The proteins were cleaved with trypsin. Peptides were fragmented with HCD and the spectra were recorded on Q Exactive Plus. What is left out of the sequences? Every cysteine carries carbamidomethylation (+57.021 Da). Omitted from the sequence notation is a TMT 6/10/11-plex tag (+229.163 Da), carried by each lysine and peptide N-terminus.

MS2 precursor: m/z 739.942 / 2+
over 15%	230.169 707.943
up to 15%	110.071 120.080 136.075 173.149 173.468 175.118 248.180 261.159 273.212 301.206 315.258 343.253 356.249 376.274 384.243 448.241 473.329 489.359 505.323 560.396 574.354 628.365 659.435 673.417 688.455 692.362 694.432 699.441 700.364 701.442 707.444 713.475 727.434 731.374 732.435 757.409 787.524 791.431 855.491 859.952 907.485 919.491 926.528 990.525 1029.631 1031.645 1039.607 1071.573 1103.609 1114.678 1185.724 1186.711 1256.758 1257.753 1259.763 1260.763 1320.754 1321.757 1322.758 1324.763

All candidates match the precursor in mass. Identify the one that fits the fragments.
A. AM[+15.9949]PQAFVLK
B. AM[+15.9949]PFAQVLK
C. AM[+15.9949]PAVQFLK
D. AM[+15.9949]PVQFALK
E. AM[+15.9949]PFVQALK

The answer is AM[+15.9949]PFVQALK, option E. Matched b and y ion counts: 7 for A, 9 for B, 7 for C, 9 for D and 13 for E.

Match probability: 99%
What each peak is: 376.274 y1+; 489.359 y2+; 560.396 y3+; 688.455 y4+; 787.524 y5+; 1031.645 y7+; 301.206 b1+; 448.241 b2+; 692.362 b4+; 791.431 b5+; 919.491 b6+; 990.525 b7+; 1103.609 b8+; 1114.678 y8-CH4SO+; 384.243 b2-CH4SO+; 628.365 b4-CH4SO+; 727.434 b5-CH4SO+; 855.491 b6-CH4SO+; 926.528 b7-CH4SO+; 1039.607 b8-CH4SO+; 273.212 a1+; 707.943 prec-CH4SO++; 120.080 imm F; 230.169 cleaved tag